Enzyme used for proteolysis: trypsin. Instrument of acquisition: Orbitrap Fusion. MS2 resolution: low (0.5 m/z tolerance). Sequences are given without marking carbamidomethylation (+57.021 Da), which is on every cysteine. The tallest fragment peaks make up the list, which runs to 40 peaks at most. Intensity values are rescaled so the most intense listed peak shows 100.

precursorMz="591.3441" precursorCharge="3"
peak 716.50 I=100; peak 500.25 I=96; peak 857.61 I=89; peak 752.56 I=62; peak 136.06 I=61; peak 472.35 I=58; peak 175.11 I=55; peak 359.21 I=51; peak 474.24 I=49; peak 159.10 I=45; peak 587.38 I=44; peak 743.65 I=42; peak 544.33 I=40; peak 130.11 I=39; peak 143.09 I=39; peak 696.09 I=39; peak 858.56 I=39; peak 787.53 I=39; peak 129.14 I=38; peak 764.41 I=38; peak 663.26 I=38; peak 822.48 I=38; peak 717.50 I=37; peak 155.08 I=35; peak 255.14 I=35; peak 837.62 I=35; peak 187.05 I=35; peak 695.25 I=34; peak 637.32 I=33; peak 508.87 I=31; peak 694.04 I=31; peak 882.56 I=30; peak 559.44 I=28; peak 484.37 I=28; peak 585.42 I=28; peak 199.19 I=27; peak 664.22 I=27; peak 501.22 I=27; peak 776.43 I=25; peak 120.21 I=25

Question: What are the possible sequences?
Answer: RLGFLEAQGGGTILLAR
Match probability: 99%

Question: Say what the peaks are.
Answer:
ion	m/z
F immonium	120.21
a1	129.14
y1	175.11
y3	359.21
y4	472.35
b4	474.24
y10-H2O²⁺	484.37
a5	559.44
y5	585.42
b5	587.38
b6	716.50
b6 M+1	717.50
y7	743.65
b15²⁺	764.41
b7	787.53
y9	857.61
y9 M+1	858.56

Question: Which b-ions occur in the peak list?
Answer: b4, b5, b6, b7 and b15.